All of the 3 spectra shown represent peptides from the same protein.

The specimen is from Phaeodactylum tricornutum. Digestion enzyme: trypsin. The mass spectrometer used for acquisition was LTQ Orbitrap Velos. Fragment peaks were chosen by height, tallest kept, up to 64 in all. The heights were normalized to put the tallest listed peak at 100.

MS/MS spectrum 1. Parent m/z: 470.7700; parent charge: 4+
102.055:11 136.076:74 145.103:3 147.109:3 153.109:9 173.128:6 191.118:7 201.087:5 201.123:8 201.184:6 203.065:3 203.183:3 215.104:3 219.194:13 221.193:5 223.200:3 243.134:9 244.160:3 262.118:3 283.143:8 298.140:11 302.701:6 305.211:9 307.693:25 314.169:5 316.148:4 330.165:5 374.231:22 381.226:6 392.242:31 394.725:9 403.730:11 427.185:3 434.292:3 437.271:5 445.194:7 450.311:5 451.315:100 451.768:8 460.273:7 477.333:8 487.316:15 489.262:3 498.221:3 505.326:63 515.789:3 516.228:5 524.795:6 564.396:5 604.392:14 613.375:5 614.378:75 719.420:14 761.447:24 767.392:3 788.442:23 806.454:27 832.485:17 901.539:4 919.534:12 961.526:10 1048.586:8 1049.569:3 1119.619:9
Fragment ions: 102.055 (imm(E)), 136.076 (imm(Y)), 173.128 (internal-SL-CO), 201.087 (internal-EA), 201.123 (internal-SL), 203.065 (internal-DS), 243.134 (internal-LE), 298.140 (internal-DSL-H2O), 305.211 (intact tag), 307.693 (y2²⁺), 314.169 (internal-LEA), 316.148 (internal-DSL), 330.165 (internal-SLE), 381.226 (y3²⁺), 392.242 (b1), 434.292 (y1-NH3), 445.194 (internal-DSLE), 451.315 (y1), 477.333 (a2), 487.316 (b2-H2O), 505.326 (b2), 604.392 (b3), 614.378 (y2), 719.420 (b4), 761.447 (y3), 788.442 (b5-H2O), 806.454 (b5), 832.485 (y4), 919.534 (b6), 961.526 (y5), 1048.586 (b7), 1119.619 (b8)
ID: (itraq8)-SLVDSLEAFYK(itraq8)
Assignment confidence: 99%

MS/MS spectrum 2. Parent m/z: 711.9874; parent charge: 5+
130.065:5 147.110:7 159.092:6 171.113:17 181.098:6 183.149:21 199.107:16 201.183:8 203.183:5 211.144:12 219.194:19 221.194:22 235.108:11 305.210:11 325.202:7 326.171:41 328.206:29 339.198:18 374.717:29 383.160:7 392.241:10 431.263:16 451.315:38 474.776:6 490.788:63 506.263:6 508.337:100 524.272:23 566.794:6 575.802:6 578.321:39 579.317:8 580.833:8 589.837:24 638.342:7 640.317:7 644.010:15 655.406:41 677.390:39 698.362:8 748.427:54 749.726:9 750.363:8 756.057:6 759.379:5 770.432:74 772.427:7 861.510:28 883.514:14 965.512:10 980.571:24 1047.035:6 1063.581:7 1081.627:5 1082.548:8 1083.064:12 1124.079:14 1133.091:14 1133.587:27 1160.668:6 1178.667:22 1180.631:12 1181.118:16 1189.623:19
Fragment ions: 159.092 (imm(W)), 171.113 (internal-VA), 181.098 (internal-PT-H2O), 183.149 (internal-LP-CO), 199.107 (internal-PT), 211.144 (internal-LP), 235.108 (internal-YA), 305.210 (intact tag), 326.171 (internal-PID), 328.206 (y3²⁺), 392.241 (b1), 451.315 (y1), 490.788 (y6²⁺), 508.337 (y2), 524.272 (internal-PTPID), 578.321 (b2), 580.833 (y8-H2O²⁺), 589.837 (y8²⁺), 655.406 (y3), 677.390 (b3), 748.427 (b4), 770.432 (y4), 861.510 (b5), 883.514 (y5), 965.512 (b12²⁺), 980.571 (y6), 1047.035 (b13²⁺), 1124.079 (b15-H2O²⁺), 1133.091 (b15²⁺), 1133.587 (b15²⁺ 13C), 1178.667 (y8), 1181.118 (b16-NH3²⁺), 1189.623 (b16²⁺)
ID: (itraq8)-SWVALSDSM(ox)AEK(itraq8)YATLPTPIDFGK(itraq8)
Assignment confidence: 99%

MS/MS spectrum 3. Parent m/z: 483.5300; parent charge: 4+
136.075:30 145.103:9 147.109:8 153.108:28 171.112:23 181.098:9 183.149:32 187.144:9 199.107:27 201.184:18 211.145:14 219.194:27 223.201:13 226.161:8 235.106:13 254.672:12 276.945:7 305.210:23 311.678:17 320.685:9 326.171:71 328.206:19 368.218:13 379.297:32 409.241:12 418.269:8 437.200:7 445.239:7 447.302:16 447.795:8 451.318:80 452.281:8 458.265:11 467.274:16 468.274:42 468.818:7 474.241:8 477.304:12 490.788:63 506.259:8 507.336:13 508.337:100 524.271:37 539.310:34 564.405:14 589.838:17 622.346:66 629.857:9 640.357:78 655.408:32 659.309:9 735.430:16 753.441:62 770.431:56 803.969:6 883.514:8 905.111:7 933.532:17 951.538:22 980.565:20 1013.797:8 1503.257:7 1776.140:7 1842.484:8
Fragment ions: 136.075 (imm(Y)), 171.112 (internal-PT-CO), 181.098 (internal-PT-H2O), 183.149 (internal-LP-CO), 199.107 (internal-PT), 211.145 (internal-LP), 226.161 (y1²⁺), 254.672 (y2²⁺), 305.210 (intact tag), 326.171 (internal-PID), 328.206 (y3²⁺), 409.241 (internal-LPTP), 451.318 (y1), 468.274 (b1), 490.788 (y6²⁺), 508.337 (y2), 524.271 (internal-PTPID), 539.310 (b2), 589.838 (y8²⁺), 622.346 (b3-H2O), 640.357 (b3), 655.408 (y3), 735.430 (b4-H2O), 753.441 (b4), 770.431 (y4), 883.514 (y5), 933.532 (b6-H2O), 951.538 (b6), 980.565 (y6)
ID: (itraq8)-YATLPTPIDFGK(itraq8)
Assignment confidence: 99%

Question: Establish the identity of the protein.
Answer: Uncharacterized protein (PHATRDRAFT_49053, B7G9C2).

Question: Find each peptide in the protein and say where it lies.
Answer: SWVALSDSMAEKYATLPTPIDFGK (80-103), YATLPTPIDFGK (92-103), SLVDSLEAFYK (112-122).

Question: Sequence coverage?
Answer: Out of 688 residues, 35; that is 5%.